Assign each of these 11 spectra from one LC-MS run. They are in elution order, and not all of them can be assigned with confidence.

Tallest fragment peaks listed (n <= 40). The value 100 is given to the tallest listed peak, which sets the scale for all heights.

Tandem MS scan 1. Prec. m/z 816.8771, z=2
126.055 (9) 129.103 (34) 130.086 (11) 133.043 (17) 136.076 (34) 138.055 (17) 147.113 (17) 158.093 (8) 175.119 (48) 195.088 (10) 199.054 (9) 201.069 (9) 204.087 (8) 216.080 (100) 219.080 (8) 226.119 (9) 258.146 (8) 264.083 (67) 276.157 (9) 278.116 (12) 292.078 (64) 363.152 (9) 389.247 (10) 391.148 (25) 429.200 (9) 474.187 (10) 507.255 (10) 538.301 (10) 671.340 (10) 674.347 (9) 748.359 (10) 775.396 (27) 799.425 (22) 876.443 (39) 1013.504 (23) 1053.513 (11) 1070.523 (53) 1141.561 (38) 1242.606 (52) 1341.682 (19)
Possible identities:
- C[Carbamidomethyl]MVTAGHTTE[Methyl]QLDR: 75%
- C[Carbamidomethyl]MVTAGHTTEQLD[Methyl]R: 10%
The site of the modification is ambiguous.
Assigned peaks (first sequence): 133.043 is a1; 158.093 is y1-NH3; 175.119 is y1; 195.088 is internal GH; 264.083 is a2; 292.078 is b2; 363.152 is a3; 391.148 is b3; 474.187 is b4-H2O; 507.255 is y8++; 671.340 is y12++; 674.347 is y5; 775.396 is y6; 876.443 is y7; 1013.504 is y8; 1070.523 is y9; 1141.561 is y10; 1242.606 is y11; 1341.682 is y12

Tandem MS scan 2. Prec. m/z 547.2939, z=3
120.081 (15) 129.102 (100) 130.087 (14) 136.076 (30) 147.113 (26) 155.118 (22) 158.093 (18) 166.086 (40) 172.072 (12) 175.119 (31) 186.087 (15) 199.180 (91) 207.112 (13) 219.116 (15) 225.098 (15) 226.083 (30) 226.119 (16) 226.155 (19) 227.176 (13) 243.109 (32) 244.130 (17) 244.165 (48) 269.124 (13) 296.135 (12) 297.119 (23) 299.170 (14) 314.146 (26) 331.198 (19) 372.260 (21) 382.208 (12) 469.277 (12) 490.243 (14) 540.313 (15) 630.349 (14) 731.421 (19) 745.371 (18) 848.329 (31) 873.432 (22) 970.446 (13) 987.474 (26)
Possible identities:
- LIQNAINGADE[Methyl]DKPK: 75%
- LIQNAINGADED[Methyl]KPK: 10%
The site of the modification is ambiguous.
Assigned peaks (first sequence): 129.102 is y1-H2O; 130.087 is y1-NH3; 147.113 is y1; 199.180 is a2; 226.155 is y2-H2O; 227.176 is b2; 243.109 is internal NGA; 244.165 is y2; 299.170 is internal NAI; 314.146 is internal QNA; 372.260 is y3; 469.277 is b4; 540.313 is b5; 630.349 is y5; 745.371 is y6; 873.432 is y8; 970.446 is y9-NH3; 987.474 is y9

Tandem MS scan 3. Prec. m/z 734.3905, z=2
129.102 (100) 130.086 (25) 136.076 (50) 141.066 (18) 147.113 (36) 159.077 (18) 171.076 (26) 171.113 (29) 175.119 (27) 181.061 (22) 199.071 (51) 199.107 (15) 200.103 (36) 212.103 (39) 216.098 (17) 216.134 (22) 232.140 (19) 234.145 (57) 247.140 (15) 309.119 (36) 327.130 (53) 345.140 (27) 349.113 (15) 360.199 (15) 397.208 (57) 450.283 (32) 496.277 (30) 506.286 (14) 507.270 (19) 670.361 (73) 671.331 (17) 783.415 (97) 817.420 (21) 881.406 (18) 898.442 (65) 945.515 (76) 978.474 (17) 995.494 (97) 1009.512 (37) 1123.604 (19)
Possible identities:
- [Acetyl]-SSKDQTGLLVYSK: 30%
Assigned peaks: 129.102 is y1-H2O; 130.086 is y1-NH3; 136.076 is immonium Y; 147.113 is y1; 199.071 is b2-H2O; 216.134 is y2-H2O; 234.145 is y2; 327.130 is internal DQT-H2O; 345.140 is internal DQT; 397.208 is y3; 496.277 is y4; 1123.604 is y10

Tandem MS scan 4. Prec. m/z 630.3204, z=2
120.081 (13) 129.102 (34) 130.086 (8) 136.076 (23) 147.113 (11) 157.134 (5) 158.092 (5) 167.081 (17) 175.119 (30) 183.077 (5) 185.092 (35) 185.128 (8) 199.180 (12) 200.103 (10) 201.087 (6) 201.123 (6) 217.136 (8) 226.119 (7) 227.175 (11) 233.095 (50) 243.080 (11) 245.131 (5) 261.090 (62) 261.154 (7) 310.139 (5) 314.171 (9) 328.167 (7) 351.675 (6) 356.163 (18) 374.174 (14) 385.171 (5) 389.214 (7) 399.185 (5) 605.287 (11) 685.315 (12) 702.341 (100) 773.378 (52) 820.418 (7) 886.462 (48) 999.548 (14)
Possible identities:
- EMILAPSEAE[Methyl]R: 85%
Formula: C53H90N14O19S
Calculated monoisotopic mass: 1258.6227 Da
Matched intensity: 79%
Assigned peaks: 157.134 is internal LA-CO; 158.092 is y1-NH3; 167.081 is internal PS-H2O; 175.119 is y1; 183.077 is internal EA-H2O; 185.092 is internal PS; 185.128 is internal LA; 199.180 is internal IL-CO; 201.087 is internal EA; 217.136 is internal MI-CO; 227.175 is internal IL; 233.095 is a2; 243.080 is b2-H2O; 245.131 is internal MI; 261.090 is b2; 351.675 is y6++; 356.163 is b3-H2O; 374.174 is b3; 385.171 is internal APSE; 389.214 is y3; 605.287 is y5; 685.315 is y6-NH3; 702.341 is y6; 773.378 is y7; 886.462 is y8; 999.548 is y9

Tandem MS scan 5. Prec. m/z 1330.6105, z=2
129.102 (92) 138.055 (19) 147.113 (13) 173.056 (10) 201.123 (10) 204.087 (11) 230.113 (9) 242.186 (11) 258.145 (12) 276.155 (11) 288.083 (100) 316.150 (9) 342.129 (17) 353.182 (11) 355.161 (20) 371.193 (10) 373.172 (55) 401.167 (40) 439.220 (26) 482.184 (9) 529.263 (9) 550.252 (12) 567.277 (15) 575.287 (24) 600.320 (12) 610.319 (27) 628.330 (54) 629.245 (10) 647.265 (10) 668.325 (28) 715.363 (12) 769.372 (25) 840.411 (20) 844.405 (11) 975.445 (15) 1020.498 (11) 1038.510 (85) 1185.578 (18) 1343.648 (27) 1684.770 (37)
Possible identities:
- GDDIKVSEMPEDGTFPTATTQYEK isolated at M+1: 99%
Formula: C114H175N27O44S
Calculated monoisotopic mass: 2658.2007 Da
Matched intensity: 87%
Assigned peaks: 129.102 is y1-H2O; 147.113 is y1; 173.056 is b2; 230.113 is internal TQ; 242.186 is internal IK; 258.145 is y2-H2O; 276.155 is y2; 288.083 is b3; 316.150 is internal VSE; 342.129 is internal PED; 371.193 is internal PTAT; 373.172 is a4; 401.167 is b4; 439.220 is y3; 529.263 is b5; 550.252 is y4-NH3; 567.277 is y4; 610.319 is b6-H2O; 628.330 is b6; 647.265 is internal PEDGTF; 668.325 is y5; 715.363 is b7; 769.372 is y6; 840.411 is y7; 844.405 is b8; 975.445 is b9; 1020.498 is y9-H2O; 1038.510 is y9; 1185.578 is y10; 1343.648 is y12; 1684.770 is y15

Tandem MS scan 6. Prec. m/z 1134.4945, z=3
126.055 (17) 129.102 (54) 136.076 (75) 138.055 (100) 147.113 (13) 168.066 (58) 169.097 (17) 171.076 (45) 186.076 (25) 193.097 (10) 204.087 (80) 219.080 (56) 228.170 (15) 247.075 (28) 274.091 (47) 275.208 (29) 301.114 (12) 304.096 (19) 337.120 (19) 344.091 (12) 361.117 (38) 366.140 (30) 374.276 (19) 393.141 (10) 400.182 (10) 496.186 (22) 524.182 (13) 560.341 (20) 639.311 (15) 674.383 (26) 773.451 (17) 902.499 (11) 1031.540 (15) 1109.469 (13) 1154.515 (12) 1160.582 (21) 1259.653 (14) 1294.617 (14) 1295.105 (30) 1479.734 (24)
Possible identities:
- DMGGYSSNPAIN[Deamidated]QDHSMDGYVEEEVNGEVKK isolated at M+1: 60%
- DMGGYSSNPAINQ[Deamidated]DHSMDGYVEEEVNGEVKK isolated at M+1: 15%
- DMGGYSSNPAINQDHSMDGYVEEEVNGEVKK isolated at M+2: 10%
- DMGGYSSN[Deamidated]PAINQDHSMDGYVEEEVNGEVKK isolated at M+1: 5%
Deamidation and a 13C precursor both add about 1 Da.
Assigned peaks (first sequence): 129.102 is y1-H2O; 136.076 is immonium Y; 147.113 is y1; 169.097 is internal PA; 219.080 is a2; 228.170 is internal VK; 247.075 is b2; 275.208 is y2; 301.114 is internal NGE; 304.096 is b3; 361.117 is b4; 374.276 is y3; 400.182 is internal EVNG; 496.186 is a5; 524.182 is b5; 560.341 is y5; 674.383 is y6; 773.451 is y7; 902.499 is y8; 1031.540 is y9; 1154.515 is y20++; 1160.582 is y10; 1259.653 is y11; 1295.105 is y23++; 1479.734 is y13

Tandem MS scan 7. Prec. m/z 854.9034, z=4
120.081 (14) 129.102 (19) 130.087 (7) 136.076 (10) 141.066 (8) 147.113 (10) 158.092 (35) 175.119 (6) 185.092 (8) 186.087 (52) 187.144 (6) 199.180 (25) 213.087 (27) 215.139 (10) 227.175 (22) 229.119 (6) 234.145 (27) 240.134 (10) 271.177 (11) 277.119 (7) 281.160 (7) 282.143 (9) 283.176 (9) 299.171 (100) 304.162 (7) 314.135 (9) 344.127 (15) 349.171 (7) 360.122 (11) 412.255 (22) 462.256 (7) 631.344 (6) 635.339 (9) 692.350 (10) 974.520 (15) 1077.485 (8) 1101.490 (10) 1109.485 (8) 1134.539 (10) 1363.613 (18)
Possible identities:
- NAIIITPDMVEPGMHM[Oxidation]NAVGGDC[Carbamidomethyl]PGKTELDSK isolated at M+3: 25%
- NAIIITPDMVEPGM[Oxidation]HMNAVGGDC[Carbamidomethyl]PGKTELDSK isolated at M+3: 25%
- NAIIITPDM[Oxidation]VEPGMHMNAVGGDC[Carbamidomethyl]PGKTELDSK isolated at M+3: 25%
- NAIIITPDMVEPGMHM[Oxidation]N[Deamidated]AVGGDC[Carbamidomethyl]PGKTELDSK isolated at M+2: 10%
Assigned peaks (first sequence): 129.102 is y1-H2O; 130.087 is y1-NH3; 147.113 is y1; 158.092 is a2; 185.092 is internal PD-CO; 186.087 is b2; 187.144 is internal IT-CO; 199.180 is internal II-CO; 213.087 is internal PD; 215.139 is internal IT; 227.175 is internal II; 229.119 is internal VE; 234.145 is y2; 271.177 is a3; 281.160 is b3-H2O; 282.143 is b3-NH3; 283.176 is internal PGK; 299.171 is b3; 314.135 is internal TPD; 344.127 is internal PDM; 349.171 is y3; 412.255 is b4; 462.256 is y4; 692.350 is y6; 974.520 is y9; 1134.539 is y10; 1363.613 is y13

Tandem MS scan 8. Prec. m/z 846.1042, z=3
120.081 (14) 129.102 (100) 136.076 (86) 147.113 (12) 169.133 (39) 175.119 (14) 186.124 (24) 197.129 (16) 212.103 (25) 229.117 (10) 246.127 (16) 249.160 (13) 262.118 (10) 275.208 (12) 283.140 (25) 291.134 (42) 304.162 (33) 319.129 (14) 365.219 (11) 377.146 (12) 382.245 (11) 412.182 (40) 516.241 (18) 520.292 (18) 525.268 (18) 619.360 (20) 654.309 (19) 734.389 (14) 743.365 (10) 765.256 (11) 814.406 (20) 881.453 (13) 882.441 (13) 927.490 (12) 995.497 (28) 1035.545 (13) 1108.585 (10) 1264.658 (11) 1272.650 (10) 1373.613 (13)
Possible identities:
- GKPVPNAEIEVEYINFDVNMKK isolated at M+2: 99%
Formula: C114H180N28O35S
Calculated monoisotopic mass: 2533.2887 Da
Matched intensity: 59%
Assigned peaks: 120.081 is immonium F; 129.102 is y1-H2O; 136.076 is immonium Y; 147.113 is y1; 186.124 is b2; 275.208 is y2; 283.140 is internal PNA; 365.219 is b4-NH3; 377.146 is internal NFD; 382.245 is b4; 412.182 is internal PNAE; 520.292 is y4; 525.268 is internal PNAEI; 619.360 is y5; 654.309 is internal PNAEIE; 734.389 is y6; 881.453 is y7; 995.497 is y8; 1035.545 is b10; 1108.585 is y9

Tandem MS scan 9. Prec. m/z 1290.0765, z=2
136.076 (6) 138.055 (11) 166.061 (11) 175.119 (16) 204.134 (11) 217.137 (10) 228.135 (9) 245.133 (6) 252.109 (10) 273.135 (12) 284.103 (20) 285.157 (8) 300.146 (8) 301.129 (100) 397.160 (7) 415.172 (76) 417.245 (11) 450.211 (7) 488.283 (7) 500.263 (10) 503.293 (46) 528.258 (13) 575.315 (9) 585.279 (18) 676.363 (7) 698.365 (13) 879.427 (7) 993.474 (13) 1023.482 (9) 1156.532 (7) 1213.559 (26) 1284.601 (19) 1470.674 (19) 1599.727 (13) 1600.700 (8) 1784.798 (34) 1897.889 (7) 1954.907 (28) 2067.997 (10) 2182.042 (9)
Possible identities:
- MITQSGGMAWM[Oxidation]SSGISMETSAGGVGK isolated at M+2: 55%
- MITQSGGM[Oxidation]AWMSSGISMETSAGGVGK isolated at M+2: 30%
The site of the modification is ambiguous.
Assigned peaks (first sequence): 204.134 is y2; 217.137 is a2; 245.133 is b2; 417.245 is y5; 488.283 is y6; 575.315 is y7; 676.363 is y8; 1023.482 is y11

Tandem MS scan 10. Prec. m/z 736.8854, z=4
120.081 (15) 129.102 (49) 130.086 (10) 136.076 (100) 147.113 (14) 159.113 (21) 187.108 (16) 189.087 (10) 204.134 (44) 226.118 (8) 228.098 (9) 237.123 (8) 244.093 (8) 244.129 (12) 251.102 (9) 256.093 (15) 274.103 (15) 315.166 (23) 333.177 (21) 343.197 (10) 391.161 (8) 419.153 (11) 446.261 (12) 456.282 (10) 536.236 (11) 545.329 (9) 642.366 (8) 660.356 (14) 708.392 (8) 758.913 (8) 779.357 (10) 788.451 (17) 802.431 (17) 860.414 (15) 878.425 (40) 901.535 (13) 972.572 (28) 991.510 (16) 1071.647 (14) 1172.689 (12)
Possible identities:
- N[Deamidated]GTYVDKVIYSVSTDQTVALKDVIEGK isolated at M+1: 90%
Formula: C130H211N31O46
Calculated monoisotopic mass: 2942.5124 Da
Matched intensity: 90%
Assigned peaks: 129.102 is y1-H2O; 130.086 is y1-NH3; 136.076 is immonium Y; 147.113 is y1; 187.108 is y2-NH3; 189.087 is internal ST; 204.134 is y2; 244.093 is internal DQ; 244.129 is internal DK; 251.102 is internal YS; 256.093 is b3-H2O; 274.103 is b3; 315.166 is y3-H2O; 333.177 is y3; 343.197 is internal VDK; 419.153 is b4-H2O; 446.261 is y4; 456.282 is internal DKVI; 536.236 is b5; 545.329 is y5; 642.366 is y12-NH3++; 660.356 is y6; 708.392 is y13++; 758.913 is y14++; 779.357 is b7; 788.451 is y7; 802.431 is y15++; 860.414 is b8-H2O; 878.425 is b8; 901.535 is y8; 972.572 is y9; 991.510 is b9; 1071.647 is y10; 1172.689 is y11

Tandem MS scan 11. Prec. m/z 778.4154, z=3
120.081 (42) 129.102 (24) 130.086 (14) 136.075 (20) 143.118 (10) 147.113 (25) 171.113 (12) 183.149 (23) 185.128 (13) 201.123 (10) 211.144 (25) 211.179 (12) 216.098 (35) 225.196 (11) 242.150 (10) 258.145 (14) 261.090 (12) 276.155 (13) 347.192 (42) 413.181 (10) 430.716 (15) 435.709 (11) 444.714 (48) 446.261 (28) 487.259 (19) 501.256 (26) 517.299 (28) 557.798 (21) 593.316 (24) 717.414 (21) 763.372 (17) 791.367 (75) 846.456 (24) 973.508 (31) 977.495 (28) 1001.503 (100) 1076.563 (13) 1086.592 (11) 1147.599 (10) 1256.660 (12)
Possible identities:
- TAREEGFPLIAAVMESIAVAEK isolated at M+1: 99%
Formula: C103H170N26O33S
Calculated monoisotopic mass: 2331.2144 Da
Matched intensity: 86%
Assigned peaks: 120.081 is immonium F; 129.102 is y1-H2O; 130.086 is y1-NH3; 143.118 is internal AV-CO; 147.113 is y1; 171.113 is internal AV; 183.149 is internal PL-CO; 185.128 is internal IA; 201.123 is internal SI; 211.144 is internal PL; 242.150 is internal AAV; 258.145 is y2-H2O; 261.090 is internal ME; 276.155 is y2; 347.192 is y3; 435.709 is b8-H2O++; 444.714 is b8++; 446.261 is y4; 501.256 is b9++; 517.299 is y5; 557.798 is b10++; 593.316 is b11++; 717.414 is y7; 763.372 is a7; 791.367 is b7; 846.456 is y8; 973.508 is a9; 977.495 is y9; 1001.503 is b9; 1076.563 is y10; 1147.599 is y11; 1256.660 is b12

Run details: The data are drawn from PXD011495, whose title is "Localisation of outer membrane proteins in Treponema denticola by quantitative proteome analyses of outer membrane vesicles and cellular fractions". Sampled organism(s): Treponema denticola ATCC 35405. Conditions of this sample: strain: ATCC 35405. The peptides result from digestion with trypsin. Measured on Q Exactive.